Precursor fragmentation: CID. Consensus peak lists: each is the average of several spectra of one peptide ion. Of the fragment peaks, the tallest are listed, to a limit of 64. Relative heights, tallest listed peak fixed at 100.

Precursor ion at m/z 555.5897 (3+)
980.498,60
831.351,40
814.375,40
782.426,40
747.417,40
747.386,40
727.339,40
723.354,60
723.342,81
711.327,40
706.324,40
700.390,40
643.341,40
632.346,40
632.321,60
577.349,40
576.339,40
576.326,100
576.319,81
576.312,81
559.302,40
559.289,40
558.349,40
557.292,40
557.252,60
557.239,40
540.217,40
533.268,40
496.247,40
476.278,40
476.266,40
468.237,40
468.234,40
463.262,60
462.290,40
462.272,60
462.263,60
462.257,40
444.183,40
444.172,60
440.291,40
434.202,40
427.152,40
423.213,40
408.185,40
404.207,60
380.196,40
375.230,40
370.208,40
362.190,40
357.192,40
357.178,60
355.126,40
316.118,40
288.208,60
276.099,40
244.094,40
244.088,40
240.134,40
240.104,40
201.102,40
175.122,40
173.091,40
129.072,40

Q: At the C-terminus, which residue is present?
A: R, arginine.

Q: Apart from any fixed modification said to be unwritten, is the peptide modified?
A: Yes, namely oxidation on M9.

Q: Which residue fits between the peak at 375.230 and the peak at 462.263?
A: Measured gap 87.033 versus residue mass 87.032: a match to serine (S).

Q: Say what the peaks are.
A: y(1) +R 175.122 | y(2) +I 288.208 | y(3) +S 375.230 | y(4) +S 462.263 | y(5) +N 576.312 | y(6) +M[Oxidation] 723.342 | y(6)++ 362.190 | b(3) +AED 316.118 | b(4) +Q 444.172 | b(5) +L 557.252 | b(7) +QE 814.375 | y(5)-NH3 559.289 | y(6)-NH3 706.324 | b(4)-NH3 427.152 | b(5)-NH3 540.217 | a(2) 173.091 | int(DQL) 357.178 | int(QLQ) 370.208

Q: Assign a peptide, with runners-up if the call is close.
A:
1. AEDQLQEQM[Oxidation]NSSIR (confident, 99%)

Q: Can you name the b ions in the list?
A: b3, b4, b5 and b7.

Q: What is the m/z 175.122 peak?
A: Assignment for m/z 175.122: y(1), i.e. the last residue (R), charge 1+.